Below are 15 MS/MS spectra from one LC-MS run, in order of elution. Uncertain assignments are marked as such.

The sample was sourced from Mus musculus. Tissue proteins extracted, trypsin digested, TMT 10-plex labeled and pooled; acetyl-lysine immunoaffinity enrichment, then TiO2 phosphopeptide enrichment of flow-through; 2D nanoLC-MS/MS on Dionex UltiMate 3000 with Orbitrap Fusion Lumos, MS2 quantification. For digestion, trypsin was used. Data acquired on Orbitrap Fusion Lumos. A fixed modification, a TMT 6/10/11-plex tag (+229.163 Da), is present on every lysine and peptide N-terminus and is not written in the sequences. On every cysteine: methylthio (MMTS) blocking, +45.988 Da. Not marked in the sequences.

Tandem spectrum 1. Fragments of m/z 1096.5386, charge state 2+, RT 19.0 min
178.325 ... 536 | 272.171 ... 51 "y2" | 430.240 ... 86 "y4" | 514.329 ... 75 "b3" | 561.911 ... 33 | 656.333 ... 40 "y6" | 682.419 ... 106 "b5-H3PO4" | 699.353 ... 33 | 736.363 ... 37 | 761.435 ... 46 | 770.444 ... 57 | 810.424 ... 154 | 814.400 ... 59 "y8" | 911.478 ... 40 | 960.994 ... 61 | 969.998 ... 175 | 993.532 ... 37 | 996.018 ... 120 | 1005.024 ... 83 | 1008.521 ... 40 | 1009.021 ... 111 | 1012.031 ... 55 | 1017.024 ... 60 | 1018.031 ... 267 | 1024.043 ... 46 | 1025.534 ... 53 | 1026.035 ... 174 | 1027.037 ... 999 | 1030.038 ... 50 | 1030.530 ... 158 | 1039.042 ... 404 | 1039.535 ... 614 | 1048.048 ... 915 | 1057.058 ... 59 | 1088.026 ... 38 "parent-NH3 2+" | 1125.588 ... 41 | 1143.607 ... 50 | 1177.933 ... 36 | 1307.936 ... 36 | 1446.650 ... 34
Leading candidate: AGRVS[Phospho]PTEDRGTPEASPR
Est. probability: 75%
Alternatives: AGRVSPT[Phospho]EDRGTPEASPR (10%); AGRVSPTEDRGT[Phospho]PEASPR (5%)
The doubt is over which residue is modified.
Taxon: Mus musculus | Measured neutral mass: 2191.063 Da

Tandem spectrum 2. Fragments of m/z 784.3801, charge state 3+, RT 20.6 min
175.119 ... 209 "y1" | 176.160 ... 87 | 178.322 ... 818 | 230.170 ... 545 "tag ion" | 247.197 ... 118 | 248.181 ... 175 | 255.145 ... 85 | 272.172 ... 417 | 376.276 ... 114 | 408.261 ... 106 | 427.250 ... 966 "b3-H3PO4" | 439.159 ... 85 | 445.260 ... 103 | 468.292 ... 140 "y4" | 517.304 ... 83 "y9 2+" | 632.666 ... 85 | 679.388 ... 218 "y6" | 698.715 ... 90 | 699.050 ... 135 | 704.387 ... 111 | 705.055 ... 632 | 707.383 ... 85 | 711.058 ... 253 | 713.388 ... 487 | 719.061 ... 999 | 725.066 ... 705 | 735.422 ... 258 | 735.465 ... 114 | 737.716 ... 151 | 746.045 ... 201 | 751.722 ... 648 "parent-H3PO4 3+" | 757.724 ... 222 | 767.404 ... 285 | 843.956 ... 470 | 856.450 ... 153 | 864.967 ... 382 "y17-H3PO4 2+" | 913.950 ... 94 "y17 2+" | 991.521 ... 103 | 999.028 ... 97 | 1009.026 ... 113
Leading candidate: GGT[Phospho]PAGSTRGS[Phospho]PTRPNPPVR
Est. probability: 55%
Alternatives: GGT[Phospho]PAGS[Phospho]TRGSPTRPNPPVR (15%); GGT[Phospho]PAGSTRGSPT[Phospho]RPNPPVR (10%); GGT[Phospho]PAGST[Phospho]RGSPTRPNPPVR (5%)
The doubt is over which residue is modified.
Taxon: Mus musculus | Measured neutral mass: 2350.118 Da

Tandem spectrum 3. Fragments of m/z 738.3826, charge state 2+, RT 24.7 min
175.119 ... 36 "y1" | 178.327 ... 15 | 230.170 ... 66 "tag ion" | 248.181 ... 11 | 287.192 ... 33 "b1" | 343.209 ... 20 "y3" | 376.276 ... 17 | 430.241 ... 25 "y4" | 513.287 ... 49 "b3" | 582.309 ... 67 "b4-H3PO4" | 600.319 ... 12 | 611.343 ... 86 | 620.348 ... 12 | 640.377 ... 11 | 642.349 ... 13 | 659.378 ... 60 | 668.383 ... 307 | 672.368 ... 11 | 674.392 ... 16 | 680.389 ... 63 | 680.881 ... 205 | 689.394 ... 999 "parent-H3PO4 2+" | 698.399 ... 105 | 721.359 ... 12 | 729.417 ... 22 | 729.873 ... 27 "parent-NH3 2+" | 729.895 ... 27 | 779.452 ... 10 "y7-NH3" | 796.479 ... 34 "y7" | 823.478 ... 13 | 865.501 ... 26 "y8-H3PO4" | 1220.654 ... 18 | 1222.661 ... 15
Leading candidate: GPES[Phospho]PLRSPAR
Est. probability: 99%
Alternatives: none close
Mass error: +0.7 ppm | Taxon: Mus musculus | Measured neutral mass: 1474.751 Da | Stretches of unproven order: P2-E3, P5-R7, P9-A10

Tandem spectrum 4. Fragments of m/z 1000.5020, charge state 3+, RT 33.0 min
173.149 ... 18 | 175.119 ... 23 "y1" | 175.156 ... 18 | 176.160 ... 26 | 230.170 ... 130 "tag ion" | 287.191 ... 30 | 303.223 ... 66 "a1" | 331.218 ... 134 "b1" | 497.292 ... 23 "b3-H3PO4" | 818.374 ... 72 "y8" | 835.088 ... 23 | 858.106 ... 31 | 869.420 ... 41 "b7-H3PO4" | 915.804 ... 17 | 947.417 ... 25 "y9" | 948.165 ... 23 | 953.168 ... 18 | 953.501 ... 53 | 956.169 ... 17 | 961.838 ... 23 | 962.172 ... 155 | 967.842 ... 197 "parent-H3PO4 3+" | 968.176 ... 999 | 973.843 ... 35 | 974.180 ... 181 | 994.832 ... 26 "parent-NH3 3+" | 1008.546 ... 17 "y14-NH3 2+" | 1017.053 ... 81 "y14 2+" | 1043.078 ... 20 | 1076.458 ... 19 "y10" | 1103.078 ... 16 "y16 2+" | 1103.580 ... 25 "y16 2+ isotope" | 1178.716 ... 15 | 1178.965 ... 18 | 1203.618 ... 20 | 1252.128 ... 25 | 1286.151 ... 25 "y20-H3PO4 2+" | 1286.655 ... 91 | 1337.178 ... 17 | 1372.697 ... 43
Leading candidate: TPS[Phospho]AEGDKELKEEGPNSSSNR
Est. probability: 90%
Alternatives: none close
Mass error: -0.4 ppm | Taxon: Mus musculus | Measured neutral mass: 2998.484 Da | Stretches of unproven order: P2-E5, G6-D7, K8-K11, G14-N20

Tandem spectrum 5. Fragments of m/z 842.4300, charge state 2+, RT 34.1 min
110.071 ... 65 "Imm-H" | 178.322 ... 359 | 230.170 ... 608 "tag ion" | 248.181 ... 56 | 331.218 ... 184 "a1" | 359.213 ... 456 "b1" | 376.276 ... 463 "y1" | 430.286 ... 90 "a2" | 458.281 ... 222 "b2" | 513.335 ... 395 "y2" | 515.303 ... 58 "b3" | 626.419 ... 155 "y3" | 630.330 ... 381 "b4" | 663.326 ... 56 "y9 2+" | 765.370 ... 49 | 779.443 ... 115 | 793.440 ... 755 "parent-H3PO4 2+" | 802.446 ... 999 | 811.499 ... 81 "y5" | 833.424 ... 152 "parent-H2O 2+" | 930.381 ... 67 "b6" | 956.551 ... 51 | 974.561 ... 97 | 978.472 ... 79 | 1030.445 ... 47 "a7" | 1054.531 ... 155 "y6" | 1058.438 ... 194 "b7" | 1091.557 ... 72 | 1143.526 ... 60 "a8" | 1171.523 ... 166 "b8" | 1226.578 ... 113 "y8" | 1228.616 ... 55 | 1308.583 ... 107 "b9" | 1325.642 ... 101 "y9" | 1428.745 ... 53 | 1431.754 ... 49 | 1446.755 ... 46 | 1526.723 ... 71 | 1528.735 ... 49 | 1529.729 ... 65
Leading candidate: EVGDY[Phospho]GQLHK
Est. probability: 99%
Alternatives: none close
Mass error: +1.2 ppm | Taxon: Mus musculus | Measured neutral mass: 1682.845 Da | Stretches of unproven order: none

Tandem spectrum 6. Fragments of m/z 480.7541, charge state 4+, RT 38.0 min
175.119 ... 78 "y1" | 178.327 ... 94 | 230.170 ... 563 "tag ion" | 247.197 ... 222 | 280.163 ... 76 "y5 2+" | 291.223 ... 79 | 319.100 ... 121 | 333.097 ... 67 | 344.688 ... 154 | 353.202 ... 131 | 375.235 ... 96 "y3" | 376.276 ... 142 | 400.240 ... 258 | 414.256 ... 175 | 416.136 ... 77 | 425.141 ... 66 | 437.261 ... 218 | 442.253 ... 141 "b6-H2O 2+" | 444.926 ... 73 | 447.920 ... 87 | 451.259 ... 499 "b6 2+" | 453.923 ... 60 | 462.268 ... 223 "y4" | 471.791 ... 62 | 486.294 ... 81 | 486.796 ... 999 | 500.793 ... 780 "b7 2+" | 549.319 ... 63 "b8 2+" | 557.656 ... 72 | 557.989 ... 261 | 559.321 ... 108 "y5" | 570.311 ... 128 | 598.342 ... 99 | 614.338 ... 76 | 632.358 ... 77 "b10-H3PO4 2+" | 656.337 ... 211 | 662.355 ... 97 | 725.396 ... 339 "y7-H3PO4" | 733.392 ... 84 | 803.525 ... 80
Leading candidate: YPRPASVPPS[Phospho]PSLSR
Est. probability: 99%
Alternatives: none close
Mass error: +0.2 ppm | Taxon: Mus musculus | Measured neutral mass: 1918.987 Da | Stretches of unproven order: Y1-S6, P9-S10, L13-S14

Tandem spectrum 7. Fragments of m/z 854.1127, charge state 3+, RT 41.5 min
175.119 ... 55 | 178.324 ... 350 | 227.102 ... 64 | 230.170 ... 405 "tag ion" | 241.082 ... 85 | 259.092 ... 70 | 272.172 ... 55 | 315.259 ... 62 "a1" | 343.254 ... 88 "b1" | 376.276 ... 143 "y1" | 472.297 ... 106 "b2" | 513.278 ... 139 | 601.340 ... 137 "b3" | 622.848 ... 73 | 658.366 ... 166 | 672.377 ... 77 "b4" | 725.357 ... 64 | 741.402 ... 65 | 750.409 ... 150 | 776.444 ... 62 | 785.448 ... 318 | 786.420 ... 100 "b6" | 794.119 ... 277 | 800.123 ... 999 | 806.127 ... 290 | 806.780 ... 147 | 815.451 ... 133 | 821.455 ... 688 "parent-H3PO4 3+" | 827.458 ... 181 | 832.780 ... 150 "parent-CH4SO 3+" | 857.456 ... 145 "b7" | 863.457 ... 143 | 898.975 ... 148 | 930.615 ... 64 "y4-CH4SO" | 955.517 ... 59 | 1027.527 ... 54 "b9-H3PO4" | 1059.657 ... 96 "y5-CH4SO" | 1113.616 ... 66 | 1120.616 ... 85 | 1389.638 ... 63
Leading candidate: LEEAGGATS[Phospho]AQIEM[Oxidation]NKK
Est. probability: 75%
Alternatives: LEEAGGAT[Phospho]SAQIEM[Oxidation]NKK (25%)
The doubt is over which residue is modified.
Measured neutral mass: 2559.316 Da

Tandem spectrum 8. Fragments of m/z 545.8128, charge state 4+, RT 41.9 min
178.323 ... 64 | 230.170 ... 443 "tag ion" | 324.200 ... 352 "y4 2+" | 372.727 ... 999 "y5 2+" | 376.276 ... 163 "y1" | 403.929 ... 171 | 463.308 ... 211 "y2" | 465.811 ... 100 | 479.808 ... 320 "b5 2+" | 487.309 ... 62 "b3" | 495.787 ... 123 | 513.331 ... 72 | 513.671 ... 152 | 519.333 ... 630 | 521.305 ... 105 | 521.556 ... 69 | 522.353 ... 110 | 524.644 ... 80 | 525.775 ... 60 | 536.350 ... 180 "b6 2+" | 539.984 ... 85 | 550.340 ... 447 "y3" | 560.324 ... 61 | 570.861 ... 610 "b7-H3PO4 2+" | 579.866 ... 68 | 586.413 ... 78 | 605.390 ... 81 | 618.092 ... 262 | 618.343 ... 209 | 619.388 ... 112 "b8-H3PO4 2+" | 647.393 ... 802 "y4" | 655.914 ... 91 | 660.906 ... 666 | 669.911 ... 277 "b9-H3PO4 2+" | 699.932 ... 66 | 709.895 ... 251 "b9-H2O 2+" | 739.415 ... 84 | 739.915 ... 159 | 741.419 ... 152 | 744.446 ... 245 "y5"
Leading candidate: GSLNKLS[Phospho]PTPPSSK
Est. probability: 95%
Alternatives: GSLNKLSPT[Phospho]PPSSK (5%)
The doubt is over which residue is modified.
Mass error: -0.1 ppm | Taxon: Mus musculus | Measured neutral mass: 2179.222 Da | Stretches of unproven order: G1-L3, N4-K5, S7-T9

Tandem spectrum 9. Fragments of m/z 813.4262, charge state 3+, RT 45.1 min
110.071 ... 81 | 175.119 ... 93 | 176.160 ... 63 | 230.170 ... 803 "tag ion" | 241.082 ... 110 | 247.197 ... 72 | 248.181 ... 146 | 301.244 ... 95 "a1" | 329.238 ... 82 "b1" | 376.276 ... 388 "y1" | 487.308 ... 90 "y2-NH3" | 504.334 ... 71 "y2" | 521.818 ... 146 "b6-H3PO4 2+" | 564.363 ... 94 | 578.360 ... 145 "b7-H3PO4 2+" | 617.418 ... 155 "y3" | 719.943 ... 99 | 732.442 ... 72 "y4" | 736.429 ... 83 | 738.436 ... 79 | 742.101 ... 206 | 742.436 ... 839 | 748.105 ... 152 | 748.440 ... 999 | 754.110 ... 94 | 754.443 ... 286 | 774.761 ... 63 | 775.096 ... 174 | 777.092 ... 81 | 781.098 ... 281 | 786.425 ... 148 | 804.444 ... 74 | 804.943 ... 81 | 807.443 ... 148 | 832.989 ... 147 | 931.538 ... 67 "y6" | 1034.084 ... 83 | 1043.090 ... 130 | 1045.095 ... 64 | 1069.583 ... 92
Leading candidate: VS[Phospho]EKASLSS[Phospho]QADLQK
Est. probability: 40%
Alternatives: VS[Phospho]EKASLS[Phospho]SQADLQK (20%); VSEKAS[Phospho]LSS[Phospho]QADLQK (20%); VSEKAS[Phospho]LS[Phospho]SQADLQK (10%)
The doubt is over which residue is modified.
Taxon: Mus musculus | Measured neutral mass: 2437.257 Da

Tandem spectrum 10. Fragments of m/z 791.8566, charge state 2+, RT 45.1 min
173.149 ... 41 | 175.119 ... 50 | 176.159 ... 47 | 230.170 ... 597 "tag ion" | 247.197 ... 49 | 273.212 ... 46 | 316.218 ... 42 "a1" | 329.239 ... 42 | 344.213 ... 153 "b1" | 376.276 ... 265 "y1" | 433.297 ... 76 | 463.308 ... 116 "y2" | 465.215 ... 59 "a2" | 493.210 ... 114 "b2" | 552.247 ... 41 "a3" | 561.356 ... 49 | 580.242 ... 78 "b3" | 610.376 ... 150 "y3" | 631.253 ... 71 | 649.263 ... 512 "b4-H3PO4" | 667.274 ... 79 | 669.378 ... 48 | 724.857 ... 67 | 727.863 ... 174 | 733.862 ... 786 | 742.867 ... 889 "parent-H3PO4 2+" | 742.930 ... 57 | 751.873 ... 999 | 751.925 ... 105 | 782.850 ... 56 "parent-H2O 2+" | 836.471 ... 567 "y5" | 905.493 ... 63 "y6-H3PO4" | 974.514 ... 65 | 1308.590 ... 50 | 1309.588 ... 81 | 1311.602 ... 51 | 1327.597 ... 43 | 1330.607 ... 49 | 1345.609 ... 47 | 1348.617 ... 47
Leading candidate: NCSS[Phospho]PEFSK
Est. probability: 99%
Alternatives: none close
Mass error: +0.8 ppm | Taxon: Mus musculus | Measured neutral mass: 1581.699 Da | Stretches of unproven order: P5-E6

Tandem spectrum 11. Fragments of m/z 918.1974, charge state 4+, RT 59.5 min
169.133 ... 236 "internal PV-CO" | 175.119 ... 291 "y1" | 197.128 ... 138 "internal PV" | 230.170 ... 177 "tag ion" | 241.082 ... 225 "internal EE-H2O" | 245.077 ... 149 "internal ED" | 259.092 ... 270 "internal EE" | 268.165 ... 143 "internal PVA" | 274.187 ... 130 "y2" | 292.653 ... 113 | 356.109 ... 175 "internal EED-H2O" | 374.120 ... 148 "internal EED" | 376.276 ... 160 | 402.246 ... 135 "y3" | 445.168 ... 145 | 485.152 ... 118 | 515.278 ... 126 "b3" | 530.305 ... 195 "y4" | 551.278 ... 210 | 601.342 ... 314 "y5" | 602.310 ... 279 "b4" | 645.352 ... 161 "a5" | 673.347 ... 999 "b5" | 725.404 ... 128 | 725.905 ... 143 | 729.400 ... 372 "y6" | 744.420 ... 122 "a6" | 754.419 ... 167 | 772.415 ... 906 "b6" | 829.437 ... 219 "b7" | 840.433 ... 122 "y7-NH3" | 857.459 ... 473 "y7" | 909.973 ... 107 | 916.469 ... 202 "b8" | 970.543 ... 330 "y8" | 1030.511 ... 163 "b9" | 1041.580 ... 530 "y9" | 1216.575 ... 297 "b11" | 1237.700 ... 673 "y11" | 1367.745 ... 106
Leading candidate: GNNSAVGSNADLTIEEDEEEEPVALQQAQQVR
Est. probability: 99%
Alternatives: none close
Mass error: +0.0 ppm | Taxon: Mus musculus | Measured neutral mass: 3668.760 Da | Stretches of unproven order: G1-N3, A10-D11, L12-E21, P22-V23

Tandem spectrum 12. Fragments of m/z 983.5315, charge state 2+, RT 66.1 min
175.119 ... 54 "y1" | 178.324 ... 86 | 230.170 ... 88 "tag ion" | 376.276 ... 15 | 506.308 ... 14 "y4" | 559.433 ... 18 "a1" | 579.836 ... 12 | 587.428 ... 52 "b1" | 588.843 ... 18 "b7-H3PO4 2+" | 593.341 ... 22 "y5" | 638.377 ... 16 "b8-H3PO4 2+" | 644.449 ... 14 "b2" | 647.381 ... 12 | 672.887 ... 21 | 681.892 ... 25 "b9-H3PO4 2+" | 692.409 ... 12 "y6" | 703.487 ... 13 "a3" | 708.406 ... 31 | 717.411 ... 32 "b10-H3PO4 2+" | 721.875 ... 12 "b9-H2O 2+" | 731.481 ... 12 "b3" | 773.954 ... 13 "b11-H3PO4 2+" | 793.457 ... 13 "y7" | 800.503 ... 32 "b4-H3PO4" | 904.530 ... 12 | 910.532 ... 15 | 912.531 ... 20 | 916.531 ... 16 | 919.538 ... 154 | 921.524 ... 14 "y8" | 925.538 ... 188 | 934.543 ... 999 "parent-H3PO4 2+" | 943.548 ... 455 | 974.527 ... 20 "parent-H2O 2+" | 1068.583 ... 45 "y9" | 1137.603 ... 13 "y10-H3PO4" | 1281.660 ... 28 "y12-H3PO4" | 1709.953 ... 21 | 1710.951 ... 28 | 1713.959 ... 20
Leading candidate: KGSS[Phospho]FQTVSALFR
Est. probability: 99%
Alternatives: none close
Mass error: -0.3 ppm | Measured neutral mass: 1965.048 Da | Stretches of unproven order: A10-F12

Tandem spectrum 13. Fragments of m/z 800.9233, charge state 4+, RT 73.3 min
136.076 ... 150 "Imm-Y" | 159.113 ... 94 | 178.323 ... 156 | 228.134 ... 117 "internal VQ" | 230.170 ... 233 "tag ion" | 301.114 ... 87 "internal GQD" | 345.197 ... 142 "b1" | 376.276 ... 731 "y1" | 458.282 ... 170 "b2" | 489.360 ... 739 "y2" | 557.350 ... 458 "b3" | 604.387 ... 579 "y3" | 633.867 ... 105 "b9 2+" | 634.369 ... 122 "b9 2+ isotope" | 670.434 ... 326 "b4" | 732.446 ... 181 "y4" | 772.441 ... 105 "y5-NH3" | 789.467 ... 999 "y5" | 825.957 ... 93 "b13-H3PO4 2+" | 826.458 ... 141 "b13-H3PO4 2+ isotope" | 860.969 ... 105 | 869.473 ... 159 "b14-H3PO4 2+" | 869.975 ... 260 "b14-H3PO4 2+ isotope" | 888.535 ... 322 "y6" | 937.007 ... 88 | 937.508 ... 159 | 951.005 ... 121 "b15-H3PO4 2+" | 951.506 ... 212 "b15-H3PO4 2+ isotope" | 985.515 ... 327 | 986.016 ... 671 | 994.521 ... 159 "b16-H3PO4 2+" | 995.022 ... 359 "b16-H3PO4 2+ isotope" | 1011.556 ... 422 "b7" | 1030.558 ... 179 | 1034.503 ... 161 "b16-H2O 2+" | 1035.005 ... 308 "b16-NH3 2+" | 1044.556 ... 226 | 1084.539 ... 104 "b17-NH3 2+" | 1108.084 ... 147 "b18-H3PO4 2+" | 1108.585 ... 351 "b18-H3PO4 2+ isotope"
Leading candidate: DLVIEPDVRPAFS[Phospho]SYSVQVGQDLK
Est. probability: 85%
Alternatives: DLVIEPDVRPAFSS[Phospho]YSVQVGQDLK (10%)
The doubt is over which residue is modified.
Mass error: +2.2 ppm | Measured neutral mass: 3199.664 Da | Stretches of unproven order: E5-D7, V8-R9, P10-Q18

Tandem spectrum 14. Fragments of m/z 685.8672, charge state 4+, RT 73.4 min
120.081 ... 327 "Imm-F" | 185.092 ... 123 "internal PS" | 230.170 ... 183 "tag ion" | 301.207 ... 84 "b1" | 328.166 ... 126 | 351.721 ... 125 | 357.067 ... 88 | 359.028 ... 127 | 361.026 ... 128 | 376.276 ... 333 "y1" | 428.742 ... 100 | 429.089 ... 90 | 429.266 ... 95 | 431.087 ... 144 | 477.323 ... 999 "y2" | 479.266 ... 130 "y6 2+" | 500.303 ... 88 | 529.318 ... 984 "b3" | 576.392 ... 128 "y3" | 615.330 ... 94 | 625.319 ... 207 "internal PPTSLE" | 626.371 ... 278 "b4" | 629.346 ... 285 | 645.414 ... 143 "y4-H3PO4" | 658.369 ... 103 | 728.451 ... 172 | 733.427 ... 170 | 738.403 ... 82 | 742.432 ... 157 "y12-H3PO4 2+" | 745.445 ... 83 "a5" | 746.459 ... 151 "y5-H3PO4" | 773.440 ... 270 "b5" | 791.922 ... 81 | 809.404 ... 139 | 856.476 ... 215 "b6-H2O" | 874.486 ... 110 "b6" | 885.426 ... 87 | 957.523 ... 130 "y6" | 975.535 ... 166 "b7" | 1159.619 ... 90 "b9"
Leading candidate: ALDPFTTPSPPTSLEITS[Phospho]VTK
Est. probability: 90%
Alternatives: ALDPFTTPSPPTSLEIT[Phospho]SVTK (5%)
The doubt is over which residue is modified.
Mass error: +0.3 ppm | Taxon: Mus musculus | Measured neutral mass: 2739.440 Da | Stretches of unproven order: L2-D3, P8-S9, P10-E15, I16-S18

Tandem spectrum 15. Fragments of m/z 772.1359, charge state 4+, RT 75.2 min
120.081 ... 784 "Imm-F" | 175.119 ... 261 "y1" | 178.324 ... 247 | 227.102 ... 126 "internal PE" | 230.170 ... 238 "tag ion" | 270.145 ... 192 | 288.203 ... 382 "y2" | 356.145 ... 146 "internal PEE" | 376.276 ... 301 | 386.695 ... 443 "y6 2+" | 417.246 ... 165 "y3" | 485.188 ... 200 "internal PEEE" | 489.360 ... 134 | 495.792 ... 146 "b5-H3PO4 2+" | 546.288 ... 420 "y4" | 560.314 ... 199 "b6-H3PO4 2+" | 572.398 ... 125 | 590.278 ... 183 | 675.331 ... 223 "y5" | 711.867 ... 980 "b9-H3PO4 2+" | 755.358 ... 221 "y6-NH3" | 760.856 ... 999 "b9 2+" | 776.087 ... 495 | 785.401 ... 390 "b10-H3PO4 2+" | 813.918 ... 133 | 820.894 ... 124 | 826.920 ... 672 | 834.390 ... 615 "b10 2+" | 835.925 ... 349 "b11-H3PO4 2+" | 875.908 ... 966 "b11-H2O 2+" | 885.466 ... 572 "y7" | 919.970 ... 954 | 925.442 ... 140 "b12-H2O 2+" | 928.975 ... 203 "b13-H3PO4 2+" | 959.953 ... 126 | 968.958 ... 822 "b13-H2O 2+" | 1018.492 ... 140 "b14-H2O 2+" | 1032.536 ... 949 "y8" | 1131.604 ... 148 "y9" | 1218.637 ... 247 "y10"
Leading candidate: NKYGS[Phospho]ETSDFTVSVFIPEEELR
Est. probability: 98%
Alternatives: none close
Mass error: +1.5 ppm | Taxon: Mus musculus | Measured neutral mass: 3084.514 Da | Stretches of unproven order: N1-D9, T11-V12